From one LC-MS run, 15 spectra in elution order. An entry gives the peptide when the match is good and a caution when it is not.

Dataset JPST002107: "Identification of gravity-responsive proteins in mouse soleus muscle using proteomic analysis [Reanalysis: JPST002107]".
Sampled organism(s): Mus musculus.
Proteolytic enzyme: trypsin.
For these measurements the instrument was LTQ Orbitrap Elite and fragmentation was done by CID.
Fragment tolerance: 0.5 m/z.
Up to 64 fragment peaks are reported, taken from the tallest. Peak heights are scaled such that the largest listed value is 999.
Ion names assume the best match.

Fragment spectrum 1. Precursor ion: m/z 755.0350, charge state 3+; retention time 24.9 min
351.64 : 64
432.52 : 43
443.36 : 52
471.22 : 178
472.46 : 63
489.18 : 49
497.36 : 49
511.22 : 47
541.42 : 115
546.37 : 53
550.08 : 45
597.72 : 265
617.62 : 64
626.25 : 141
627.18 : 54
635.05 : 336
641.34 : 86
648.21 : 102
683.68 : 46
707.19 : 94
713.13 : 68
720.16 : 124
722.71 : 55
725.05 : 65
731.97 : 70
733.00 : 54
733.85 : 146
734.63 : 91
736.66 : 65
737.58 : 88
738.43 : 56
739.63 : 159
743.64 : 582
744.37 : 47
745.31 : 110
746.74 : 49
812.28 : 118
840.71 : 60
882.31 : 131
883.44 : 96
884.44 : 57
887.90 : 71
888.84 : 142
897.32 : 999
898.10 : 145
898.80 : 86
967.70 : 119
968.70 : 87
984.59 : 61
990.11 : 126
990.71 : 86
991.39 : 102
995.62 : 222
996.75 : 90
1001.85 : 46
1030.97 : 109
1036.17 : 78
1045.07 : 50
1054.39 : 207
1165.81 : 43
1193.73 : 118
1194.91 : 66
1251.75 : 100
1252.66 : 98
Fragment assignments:
| m/z | ion |
|---|---|
| 897.32 | y19++ |
| 635.05 | y13++ |
| 995.62 | b11 |
| 471.22 | b5 |
| 882.31 | b10 |
| 990.11 | y21++ |
| 720.16 | y15++ |
| 812.28 | y17++ |
| 996.75 | b11 iso1 |
| 641.34 | b7 |
| 1036.17 | b23-H2O++ |
| 984.59 | y10-NH3 |
| 840.71 | y18++ |
| 546.37 | y6 |
| 1045.07 | b23++ |
| 489.18 | y5 |
Candidate: GARGEP(ox)GPSGLP(ox)GPP(ox)GERGGP(ox)GSR, likely

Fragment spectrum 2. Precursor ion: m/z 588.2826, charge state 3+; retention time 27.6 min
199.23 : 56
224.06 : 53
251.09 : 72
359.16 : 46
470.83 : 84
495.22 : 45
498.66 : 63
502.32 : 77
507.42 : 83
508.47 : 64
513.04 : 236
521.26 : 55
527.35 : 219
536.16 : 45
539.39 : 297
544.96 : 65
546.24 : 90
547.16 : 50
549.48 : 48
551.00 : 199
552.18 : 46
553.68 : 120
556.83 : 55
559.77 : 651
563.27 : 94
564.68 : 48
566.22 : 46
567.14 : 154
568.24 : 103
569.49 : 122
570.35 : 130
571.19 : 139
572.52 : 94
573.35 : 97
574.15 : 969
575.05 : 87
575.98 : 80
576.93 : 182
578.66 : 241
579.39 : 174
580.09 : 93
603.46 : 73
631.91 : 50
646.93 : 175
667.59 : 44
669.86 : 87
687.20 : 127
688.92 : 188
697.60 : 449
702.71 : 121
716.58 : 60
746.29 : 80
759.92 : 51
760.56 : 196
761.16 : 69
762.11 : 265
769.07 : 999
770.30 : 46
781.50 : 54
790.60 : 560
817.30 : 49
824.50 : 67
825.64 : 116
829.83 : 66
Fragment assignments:
| m/z | ion |
|---|---|
| 769.07 | y12++ |
| 513.04 | y12+++ |
| 688.92 | y11++ |
| 702.71 | b11++ |
| 825.64 | y13++ |
| 546.24 | y9++ |
| 746.29 | b12++ |
| 603.46 | y5 |
| 199.23 | a2 |
| 631.91 | y10++ |
Candidate: ILC(cam)NK(carb)C(cam)ATREDSPR, very likely
Molecular formula: C69H119N25O25S2 | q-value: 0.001

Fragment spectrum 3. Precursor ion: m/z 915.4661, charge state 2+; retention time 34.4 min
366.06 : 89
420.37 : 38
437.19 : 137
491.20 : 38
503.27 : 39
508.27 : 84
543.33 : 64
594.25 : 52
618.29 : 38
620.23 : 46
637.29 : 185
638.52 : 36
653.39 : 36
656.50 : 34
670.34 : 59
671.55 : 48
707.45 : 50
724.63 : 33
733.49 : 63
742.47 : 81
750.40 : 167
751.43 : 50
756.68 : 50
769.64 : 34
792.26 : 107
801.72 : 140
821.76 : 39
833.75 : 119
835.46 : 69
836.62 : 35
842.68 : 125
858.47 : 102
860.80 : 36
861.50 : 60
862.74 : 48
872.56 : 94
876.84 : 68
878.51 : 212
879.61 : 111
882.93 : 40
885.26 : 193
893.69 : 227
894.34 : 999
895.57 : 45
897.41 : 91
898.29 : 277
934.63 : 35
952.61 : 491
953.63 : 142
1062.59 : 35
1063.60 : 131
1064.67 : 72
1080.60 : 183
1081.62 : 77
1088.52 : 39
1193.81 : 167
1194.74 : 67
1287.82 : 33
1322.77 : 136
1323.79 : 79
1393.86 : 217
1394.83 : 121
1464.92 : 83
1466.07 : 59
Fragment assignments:
| m/z | ion |
|---|---|
| 952.61 | y9 |
| 1393.86 | y13 |
| 878.51 | b8 |
| 637.29 | b6 |
| 1080.60 | y10 |
| 1193.81 | y11 |
| 750.40 | b7 |
| 953.63 | y9 iso1 |
| 801.72 | y15++ |
| 437.19 | b4 |
| 1322.77 | y12 |
| 1063.60 | y10-NH3 |
| 842.68 | b16++ |
| 1394.83 | y13 iso1 |
| 879.61 | b8 iso1 |
| 366.06 | b3 |
| 508.27 | b5 |
| 1464.92 | y14 |
| 742.47 | y7 |
| 1323.79 | y12 iso1 |
| 1081.62 | y10 iso1 |
| 1064.67 | y10-NH3 iso1 |
| 1194.74 | y11 iso1 |
| 543.33 | y5 |
| 861.50 | b8-NH3 |
| 1466.07 | y14 iso1 |
| 751.43 | b7 iso1 |
| 620.23 | b6-NH3 |
| 1088.52 | b10 |
| 491.20 | b5-NH3 |
| 653.39 | y6-H2O |
| 1062.59 | y10-H2O |
| 934.63 | y9-H2O |
| 1287.82 | b12 |
Candidate: (carb)-GQHAAEIQPLAQSHATK, very likely
Molecular formula: C77H124N26O26 | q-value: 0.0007

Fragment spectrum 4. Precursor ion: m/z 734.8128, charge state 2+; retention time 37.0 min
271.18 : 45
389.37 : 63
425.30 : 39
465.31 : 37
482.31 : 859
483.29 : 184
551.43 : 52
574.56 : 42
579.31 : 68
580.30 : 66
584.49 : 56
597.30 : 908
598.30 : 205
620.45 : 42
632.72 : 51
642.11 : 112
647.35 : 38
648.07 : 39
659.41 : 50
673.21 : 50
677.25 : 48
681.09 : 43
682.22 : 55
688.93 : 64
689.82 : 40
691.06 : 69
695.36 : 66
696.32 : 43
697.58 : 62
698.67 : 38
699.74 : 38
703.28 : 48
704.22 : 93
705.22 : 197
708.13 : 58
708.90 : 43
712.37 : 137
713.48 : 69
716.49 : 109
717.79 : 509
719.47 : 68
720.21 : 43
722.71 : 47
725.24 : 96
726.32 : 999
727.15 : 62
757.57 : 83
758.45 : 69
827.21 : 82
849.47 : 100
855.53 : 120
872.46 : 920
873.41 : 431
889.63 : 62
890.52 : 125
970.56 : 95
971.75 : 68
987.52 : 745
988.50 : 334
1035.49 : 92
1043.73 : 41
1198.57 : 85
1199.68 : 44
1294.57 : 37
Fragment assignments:
| m/z | ion |
|---|---|
| 872.46 | b6 |
| 597.30 | y4 |
| 482.31 | y3 |
| 987.52 | b7 |
| 873.41 | b6 iso1 |
| 988.50 | b7 iso1 |
| 598.30 | y4 iso1 |
| 483.29 | y3 iso1 |
| 712.37 | y5 |
| 855.53 | b6-NH3 |
| 849.47 | y6 |
| 970.56 | b7-NH3 |
| 1035.49 | y7 |
| 1198.57 | y8 |
| 757.57 | b5 |
| 713.48 | y5 iso1 |
| 971.75 | b7-NH3 iso1 |
| 579.31 | y4-H2O |
| 695.36 | y5-NH3 |
| 271.18 | b2 |
| 1199.68 | y8 iso1 |
| 620.45 | b4 |
| 425.30 | y6++ |
| 1294.57 | b9 |
| 465.31 | y3-NH3 |
Candidate: NRYWHDN(deam)C(cam)FR, near certain
Molecular formula: C64H85N21O18S | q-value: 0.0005

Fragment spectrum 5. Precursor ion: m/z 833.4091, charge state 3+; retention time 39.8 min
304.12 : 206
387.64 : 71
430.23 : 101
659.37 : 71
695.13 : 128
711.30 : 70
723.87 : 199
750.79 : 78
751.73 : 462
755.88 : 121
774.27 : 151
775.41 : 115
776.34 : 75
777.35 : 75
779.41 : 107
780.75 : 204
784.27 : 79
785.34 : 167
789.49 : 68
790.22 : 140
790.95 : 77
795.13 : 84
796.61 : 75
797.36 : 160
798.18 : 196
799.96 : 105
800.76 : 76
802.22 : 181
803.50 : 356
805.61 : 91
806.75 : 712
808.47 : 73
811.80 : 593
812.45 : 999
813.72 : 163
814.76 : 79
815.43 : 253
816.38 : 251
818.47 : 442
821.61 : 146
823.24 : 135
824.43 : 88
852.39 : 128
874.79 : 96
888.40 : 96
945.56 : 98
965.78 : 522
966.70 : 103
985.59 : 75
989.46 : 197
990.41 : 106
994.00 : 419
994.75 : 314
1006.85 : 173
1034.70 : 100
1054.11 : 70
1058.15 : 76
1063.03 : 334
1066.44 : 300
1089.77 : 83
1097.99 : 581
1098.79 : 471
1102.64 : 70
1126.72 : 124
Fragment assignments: none
Candidate: unknown

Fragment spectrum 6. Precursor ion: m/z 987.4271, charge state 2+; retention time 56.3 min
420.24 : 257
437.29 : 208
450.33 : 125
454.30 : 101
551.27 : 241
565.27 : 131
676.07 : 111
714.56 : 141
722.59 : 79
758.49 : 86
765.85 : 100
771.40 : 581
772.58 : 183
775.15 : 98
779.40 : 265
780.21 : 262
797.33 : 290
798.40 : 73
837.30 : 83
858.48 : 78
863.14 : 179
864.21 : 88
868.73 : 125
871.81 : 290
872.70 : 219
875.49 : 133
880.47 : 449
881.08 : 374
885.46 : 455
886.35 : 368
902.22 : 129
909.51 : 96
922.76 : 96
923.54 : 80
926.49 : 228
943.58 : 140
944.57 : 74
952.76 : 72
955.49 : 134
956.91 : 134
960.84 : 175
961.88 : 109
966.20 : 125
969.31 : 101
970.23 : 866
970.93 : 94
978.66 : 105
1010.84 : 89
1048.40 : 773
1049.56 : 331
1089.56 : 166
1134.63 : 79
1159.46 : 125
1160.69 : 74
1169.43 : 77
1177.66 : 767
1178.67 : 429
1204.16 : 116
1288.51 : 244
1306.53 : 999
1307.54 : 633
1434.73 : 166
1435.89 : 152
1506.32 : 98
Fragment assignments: none
Candidate: no confident match

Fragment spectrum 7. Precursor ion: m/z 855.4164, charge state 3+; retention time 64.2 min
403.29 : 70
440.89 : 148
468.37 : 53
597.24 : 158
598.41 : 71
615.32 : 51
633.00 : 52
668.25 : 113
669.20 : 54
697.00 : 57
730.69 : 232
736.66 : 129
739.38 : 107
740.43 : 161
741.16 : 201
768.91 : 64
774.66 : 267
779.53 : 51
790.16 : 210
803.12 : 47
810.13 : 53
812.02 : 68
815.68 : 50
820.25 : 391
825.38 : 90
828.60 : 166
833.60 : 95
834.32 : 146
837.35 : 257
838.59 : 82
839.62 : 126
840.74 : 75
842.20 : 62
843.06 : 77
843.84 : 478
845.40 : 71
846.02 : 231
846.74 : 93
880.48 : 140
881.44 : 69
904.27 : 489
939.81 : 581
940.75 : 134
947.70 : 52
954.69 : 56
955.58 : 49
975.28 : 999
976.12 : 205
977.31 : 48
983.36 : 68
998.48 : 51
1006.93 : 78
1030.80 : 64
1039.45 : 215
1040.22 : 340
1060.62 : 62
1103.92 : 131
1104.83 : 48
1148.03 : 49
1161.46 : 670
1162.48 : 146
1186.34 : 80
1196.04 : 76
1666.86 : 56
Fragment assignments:
| m/z | ion |
|---|---|
| 975.28 | y17++ |
| 1161.46 | y20++ |
| 939.81 | y16++ |
| 904.27 | y15++ |
| 1040.22 | y18++ |
| 774.66 | y20+++ |
| 730.69 | y19-H2O+++ or y19-NH3+++ |
| 846.02 | y14-H2O++ |
| 790.16 | y13++ |
| 741.16 | y12++ |
| 597.24 | b5-H2O |
| 440.89 | y7++ |
| 834.32 | b15-H2O++ or b15-NH3++ |
| 880.48 | y7 |
| 1103.92 | y19++ |
| 736.66 | y19+++ |
| 668.25 | b6-H2O |
| 739.38 | b7-H2O |
| 843.06 | b15++ |
| 598.41 | b5-H2O iso1 |
| 403.29 | y3 |
| 881.44 | y7 iso1 |
| 1666.86 | b15-H2O |
| 633.00 | y10++ |
| 615.32 | b5 |
Candidate: EIDQEAAVEVSQ(deam)LRDPQHDLDR, toss-up; EIDQEAAVEVSQLRDPQHDLDR isolated at M+1, long shot

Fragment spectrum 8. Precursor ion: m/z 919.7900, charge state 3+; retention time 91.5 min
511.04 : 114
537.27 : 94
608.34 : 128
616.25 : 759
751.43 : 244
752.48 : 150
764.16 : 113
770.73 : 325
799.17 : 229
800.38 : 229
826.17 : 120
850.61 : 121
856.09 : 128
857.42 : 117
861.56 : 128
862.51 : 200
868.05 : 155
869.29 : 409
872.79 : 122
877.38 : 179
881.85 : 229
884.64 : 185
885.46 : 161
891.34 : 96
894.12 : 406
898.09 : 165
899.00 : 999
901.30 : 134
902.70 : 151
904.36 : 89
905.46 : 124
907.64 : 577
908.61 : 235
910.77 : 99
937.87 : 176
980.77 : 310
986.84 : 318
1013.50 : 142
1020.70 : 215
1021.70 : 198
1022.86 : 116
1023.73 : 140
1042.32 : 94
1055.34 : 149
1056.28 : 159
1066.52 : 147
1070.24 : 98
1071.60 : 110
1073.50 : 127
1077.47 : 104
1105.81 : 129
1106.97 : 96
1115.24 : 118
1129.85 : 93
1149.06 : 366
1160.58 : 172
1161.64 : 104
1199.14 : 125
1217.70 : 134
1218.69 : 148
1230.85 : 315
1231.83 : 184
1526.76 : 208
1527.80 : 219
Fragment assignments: none
Candidate: no peptide assigned

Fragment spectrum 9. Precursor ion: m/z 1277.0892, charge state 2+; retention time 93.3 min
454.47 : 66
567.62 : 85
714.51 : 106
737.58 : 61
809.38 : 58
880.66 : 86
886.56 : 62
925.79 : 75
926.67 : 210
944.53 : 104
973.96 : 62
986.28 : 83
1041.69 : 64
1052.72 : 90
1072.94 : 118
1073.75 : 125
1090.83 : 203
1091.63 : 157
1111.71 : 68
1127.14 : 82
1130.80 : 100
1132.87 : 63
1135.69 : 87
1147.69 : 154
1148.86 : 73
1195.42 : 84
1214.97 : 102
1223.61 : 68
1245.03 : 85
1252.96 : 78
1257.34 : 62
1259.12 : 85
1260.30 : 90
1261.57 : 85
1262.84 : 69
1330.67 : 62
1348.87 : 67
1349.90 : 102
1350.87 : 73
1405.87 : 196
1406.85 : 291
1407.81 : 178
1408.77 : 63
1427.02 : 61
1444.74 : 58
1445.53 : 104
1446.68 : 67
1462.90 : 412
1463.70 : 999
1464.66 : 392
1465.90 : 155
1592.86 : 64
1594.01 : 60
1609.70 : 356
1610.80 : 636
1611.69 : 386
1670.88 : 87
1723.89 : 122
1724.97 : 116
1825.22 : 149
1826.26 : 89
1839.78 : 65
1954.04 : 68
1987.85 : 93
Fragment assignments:
| m/z | ion |
|---|---|
| 1463.70 | y13 |
| 1610.80 | y14 |
| 1464.66 | y13 iso1 |
| 1611.69 | y14 iso1 |
| 1406.85 | b14 |
| 926.67 | b9-NH3 |
| 1090.83 | b10 |
| 1407.81 | b14 iso1 |
| 1091.63 | b10 iso1 |
| 1147.69 | y9 |
| 1073.75 | b10-NH3 |
| 1723.89 | y15 |
| 1724.97 | b17 |
| 714.51 | y5 |
| 1349.90 | y11 |
| 1130.80 | b11-NH3 |
| 1135.69 | y20++ |
| 567.62 | y4 |
| 925.79 | b9-H2O |
| 1148.86 | y9 iso1 |
| 1350.87 | y11 iso1 |
| 1262.84 | y10 |
| 1954.04 | y17 |
| 454.47 | b5-H2O |
| 1592.86 | y14-H2O |
| 1041.69 | y18++ |
| 886.56 | y7 |
| 1594.01 | y14-H2O iso1 |
Candidate: AVLTSQETLFGGSDC(cam)TGN(deam)FC(cam)LFK, toss-up

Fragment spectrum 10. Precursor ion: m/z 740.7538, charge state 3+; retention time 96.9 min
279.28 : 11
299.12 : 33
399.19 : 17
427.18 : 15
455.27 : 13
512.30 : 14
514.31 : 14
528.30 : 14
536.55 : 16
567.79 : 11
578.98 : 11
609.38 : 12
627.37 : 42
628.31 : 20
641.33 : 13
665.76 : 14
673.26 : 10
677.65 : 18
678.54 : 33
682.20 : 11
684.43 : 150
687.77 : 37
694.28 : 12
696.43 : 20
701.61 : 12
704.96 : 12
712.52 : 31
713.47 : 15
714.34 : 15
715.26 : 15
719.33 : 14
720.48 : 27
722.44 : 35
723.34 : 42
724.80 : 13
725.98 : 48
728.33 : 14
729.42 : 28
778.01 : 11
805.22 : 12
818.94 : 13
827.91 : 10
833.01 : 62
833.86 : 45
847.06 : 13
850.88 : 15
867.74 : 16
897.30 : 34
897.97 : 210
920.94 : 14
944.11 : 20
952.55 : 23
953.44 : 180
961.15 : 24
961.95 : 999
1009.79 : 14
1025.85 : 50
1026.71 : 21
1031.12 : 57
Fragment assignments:
| m/z | ion |
|---|---|
| 961.95 | y16++ |
| 897.97 | y15++ |
| 953.44 | y16-NH3++ |
| 684.43 | y17+++ |
| 1025.85 | y17++ |
| 299.12 | b2 |
| 952.55 | y16-H2O++ |
Candidate: (cam)-LKQEYFVVAATLQDIIRR, long shot

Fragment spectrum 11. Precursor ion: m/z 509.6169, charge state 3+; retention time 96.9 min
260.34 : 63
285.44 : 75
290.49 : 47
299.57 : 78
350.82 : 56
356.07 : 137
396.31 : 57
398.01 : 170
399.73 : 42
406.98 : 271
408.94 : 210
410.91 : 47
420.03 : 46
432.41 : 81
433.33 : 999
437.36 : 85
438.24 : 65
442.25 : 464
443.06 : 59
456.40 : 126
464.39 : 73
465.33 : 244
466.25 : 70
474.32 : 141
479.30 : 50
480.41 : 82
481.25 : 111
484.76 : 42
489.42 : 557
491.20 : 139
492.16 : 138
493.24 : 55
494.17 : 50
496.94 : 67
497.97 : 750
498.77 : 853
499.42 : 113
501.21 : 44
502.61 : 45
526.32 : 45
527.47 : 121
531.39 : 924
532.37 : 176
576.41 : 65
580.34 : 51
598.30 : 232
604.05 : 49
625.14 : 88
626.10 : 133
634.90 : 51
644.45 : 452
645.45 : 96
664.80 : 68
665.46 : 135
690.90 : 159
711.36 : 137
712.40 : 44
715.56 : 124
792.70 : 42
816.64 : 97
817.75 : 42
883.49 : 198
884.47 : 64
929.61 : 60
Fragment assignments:
| m/z | ion |
|---|---|
| 433.33 | b8-H2O++ |
| 531.39 | y5 |
| 498.77 | b9++ |
| 442.25 | b8++ |
| 644.45 | y6 |
| 406.98 | b7++ |
| 465.33 | y9++ |
| 598.30 | b5 |
| 408.94 | y8++ |
| 883.49 | b8 |
| 532.37 | y5 iso1 |
| 690.90 | b13++ |
| 474.32 | y4 |
| 711.36 | b6 |
| 456.40 | y9-H2O++ or y4-H2O |
| 715.56 | y7 |
| 527.47 | b10++ |
| 481.25 | b4-H2O |
| 816.64 | y8 |
| 884.47 | b8 iso1 |
| 260.34 | y2 |
| 929.61 | y9 |
| 580.34 | b5-H2O |
| 712.40 | b6 iso1 |
| 817.75 | y8 iso1 |
Candidate: (carb)-HGC(cam)TVLTALGTILK, likely

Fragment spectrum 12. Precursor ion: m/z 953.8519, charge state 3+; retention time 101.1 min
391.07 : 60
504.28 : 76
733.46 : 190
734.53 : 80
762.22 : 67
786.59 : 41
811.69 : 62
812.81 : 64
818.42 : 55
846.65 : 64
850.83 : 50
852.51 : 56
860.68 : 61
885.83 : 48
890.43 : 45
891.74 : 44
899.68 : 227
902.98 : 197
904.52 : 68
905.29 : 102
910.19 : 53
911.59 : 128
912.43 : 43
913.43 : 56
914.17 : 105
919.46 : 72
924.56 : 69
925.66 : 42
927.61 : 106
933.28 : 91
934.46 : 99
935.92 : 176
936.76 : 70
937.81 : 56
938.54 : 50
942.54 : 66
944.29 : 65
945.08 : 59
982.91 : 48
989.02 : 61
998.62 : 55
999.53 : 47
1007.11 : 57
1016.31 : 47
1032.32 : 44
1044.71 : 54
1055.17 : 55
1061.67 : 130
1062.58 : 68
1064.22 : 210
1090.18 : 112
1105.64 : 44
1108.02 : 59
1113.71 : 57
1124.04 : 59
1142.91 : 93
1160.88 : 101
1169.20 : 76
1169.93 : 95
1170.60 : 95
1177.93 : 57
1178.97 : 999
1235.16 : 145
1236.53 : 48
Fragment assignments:
| m/z | ion |
|---|---|
| 1178.97 | y22++ |
| 1064.22 | b20++ |
| 733.46 | y6 |
| 1235.16 | y23++ |
| 1061.67 | y9 |
| 1160.88 | y10 or b22-NH3++ |
| 734.53 | y6 iso1 |
| 1169.20 | b22++ |
| 504.28 | b4 |
| 1062.58 | y9 iso1 |
| 846.65 | y7 |
Candidate: YNILPVADGKAPFALQ(deam)VNTLPLNFDK, toss-up; YNILPVADGKAPFALQVN(deam)TLPLNFDK, long shot; YNILPVADGKAPFALQVNTLPLNFDK isolated at M+1, long shot

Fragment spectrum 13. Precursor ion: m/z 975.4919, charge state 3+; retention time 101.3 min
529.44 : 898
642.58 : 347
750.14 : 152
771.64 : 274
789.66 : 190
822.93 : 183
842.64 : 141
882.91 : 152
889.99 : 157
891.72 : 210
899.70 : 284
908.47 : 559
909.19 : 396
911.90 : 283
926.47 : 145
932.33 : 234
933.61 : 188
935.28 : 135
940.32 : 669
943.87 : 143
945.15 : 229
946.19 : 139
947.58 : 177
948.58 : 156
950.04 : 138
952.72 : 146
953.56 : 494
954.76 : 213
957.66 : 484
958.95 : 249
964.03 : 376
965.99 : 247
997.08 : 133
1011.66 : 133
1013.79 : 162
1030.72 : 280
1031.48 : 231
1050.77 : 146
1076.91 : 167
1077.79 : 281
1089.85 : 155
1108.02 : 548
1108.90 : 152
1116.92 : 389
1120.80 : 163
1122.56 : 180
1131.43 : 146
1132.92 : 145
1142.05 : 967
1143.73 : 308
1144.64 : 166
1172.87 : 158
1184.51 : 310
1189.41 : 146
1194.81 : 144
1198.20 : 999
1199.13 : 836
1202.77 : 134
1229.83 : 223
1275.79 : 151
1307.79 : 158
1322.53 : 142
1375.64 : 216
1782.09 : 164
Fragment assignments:
| m/z | ion |
|---|---|
| 1142.05 | b20++ |
| 529.44 | y4 |
| 1116.92 | y18++ |
| 642.58 | y5 |
| 1077.79 | b19++ |
| 771.64 | y6 |
| 958.95 | y15++ |
| 1229.83 | y20++ |
| 1375.64 | b24++ |
| 1122.56 | b11 |
| 947.58 | b17++ |
| 1307.79 | y10 or b13 |
| 1322.53 | y22++ |
Candidate: LPANALLGEENKGFYYLMQ(deam)ELPQER, toss-up; LPANALLGEEN(deam)KGFYYLMQELPQER, long shot
The peaks do not settle the modification site.

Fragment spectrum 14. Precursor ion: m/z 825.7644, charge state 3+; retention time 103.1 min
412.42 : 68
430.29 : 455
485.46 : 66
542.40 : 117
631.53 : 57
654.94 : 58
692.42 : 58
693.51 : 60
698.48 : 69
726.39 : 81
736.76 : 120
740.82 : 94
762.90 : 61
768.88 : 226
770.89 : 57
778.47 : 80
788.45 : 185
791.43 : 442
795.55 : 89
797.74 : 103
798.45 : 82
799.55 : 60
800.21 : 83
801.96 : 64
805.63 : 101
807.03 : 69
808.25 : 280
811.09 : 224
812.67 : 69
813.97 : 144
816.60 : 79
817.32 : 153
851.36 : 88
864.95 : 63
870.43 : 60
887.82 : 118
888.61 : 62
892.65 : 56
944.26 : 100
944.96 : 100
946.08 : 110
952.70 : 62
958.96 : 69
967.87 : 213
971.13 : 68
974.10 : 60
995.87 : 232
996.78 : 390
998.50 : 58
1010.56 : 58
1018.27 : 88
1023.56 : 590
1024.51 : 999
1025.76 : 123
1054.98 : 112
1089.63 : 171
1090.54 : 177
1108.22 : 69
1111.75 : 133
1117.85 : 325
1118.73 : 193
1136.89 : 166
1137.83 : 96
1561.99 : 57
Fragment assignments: none
Candidate: not identified

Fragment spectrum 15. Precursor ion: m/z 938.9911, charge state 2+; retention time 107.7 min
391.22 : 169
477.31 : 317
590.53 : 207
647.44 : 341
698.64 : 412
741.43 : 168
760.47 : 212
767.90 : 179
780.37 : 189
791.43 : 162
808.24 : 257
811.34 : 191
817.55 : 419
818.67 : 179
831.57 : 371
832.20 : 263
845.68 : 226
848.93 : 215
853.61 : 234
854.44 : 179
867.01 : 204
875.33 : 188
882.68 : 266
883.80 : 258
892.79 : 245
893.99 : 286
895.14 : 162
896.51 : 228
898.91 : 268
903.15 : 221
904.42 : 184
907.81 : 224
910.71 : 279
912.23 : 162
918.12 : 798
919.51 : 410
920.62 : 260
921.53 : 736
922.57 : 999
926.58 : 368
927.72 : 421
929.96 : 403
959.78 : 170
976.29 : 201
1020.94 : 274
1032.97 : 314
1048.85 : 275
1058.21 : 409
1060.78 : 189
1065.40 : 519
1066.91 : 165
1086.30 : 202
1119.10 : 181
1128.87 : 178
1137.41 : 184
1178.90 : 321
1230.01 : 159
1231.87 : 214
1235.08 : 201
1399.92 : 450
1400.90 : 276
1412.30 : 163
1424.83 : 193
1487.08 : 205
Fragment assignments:
| m/z | ion |
|---|---|
| 1065.40 | y10 |
| 817.55 | y8 |
| 929.96 | parent-H2O++ |
| 831.57 | y16++ |
| 647.44 | y6 |
| 1178.90 | y11 |
| 477.31 | y4 |
| 760.47 | y7 |
| 590.53 | y5 |
| 1060.78 | b10 |
| 818.67 | y8 iso1 |
Candidate: (carb)-ATPDSLALFTGLGLSENK, very likely
Molecular formula: C82H133N21O29 | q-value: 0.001